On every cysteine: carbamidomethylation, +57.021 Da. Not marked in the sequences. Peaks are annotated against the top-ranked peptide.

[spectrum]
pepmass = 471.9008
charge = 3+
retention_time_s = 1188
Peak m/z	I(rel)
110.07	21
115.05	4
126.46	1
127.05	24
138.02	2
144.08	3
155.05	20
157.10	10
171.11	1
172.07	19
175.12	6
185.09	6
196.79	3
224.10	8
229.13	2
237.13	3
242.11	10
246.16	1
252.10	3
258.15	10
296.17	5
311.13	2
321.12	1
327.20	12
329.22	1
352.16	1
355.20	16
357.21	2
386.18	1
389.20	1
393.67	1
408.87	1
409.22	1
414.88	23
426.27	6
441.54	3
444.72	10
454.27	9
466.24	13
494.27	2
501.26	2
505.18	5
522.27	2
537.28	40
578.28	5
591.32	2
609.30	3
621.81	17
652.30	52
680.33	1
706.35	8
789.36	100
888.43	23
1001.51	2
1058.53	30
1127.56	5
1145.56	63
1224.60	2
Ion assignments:
ion	m/z
y(1)	175.12
y(2)	246.16
y(3)	409.22
y(4)	466.24
y(5)	537.28
y(6)	652.30
y(7)	789.36
y(8)	888.43
y(8)++	444.72
y(9)	1001.51
y(9)++	501.26
y(10)	1058.53
y(11)	1145.56
y(12)++	621.81
y(12)+++	414.88
b(2)	172.07
y(2)-NH3	229.13
y(7)-H2O++	386.18
y(11)-H2O	1127.56
y(12)-H2O	1224.60
b(2)-NH3	155.05
b(3)-NH3	252.10
a(2)	144.08
int PS-CO	157.10
int GL	171.11
int PS	185.09
int PSG-H2O	224.10
int VH	237.13
int PSG	242.11
int SGL	258.15
int VHD	352.16
int PSGL	355.20
int SGLV	357.21
int PSGLV	454.27
int PSGLVH	591.32
H immonium	110.07
Leading candidate: GNPSGLVHDAGYAR
Confidence in the match: almost certain, 99%
Mods: none
Formula: C60H92N20O20
Calculated monoisotopic mass: 1412.6797 Da
Mass error: +0.6 ppm
Share of listed intensity explained: 85%
Bond coverage: 12 of 13
Protein match: Rhamnogalacturonase A/B/Epimerase-like pectate lyase domain-containing protein (SMACR_09111, A0A8S8ZIC8)
Taxon: Sordaria macrospora
Neutral mass: 1412.681 Da

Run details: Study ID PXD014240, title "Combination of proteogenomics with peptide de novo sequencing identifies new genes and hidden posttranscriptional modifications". Sample organism: Sordaria macrospora. Sample details: strain: R19027 (wild type); genotype: wild type; genome: PRJNA391581; material: mycelium; time: 7 days; medium: BMM liquid medium; method: trypsin digestion, pH 8. Proteolysis: trypsin.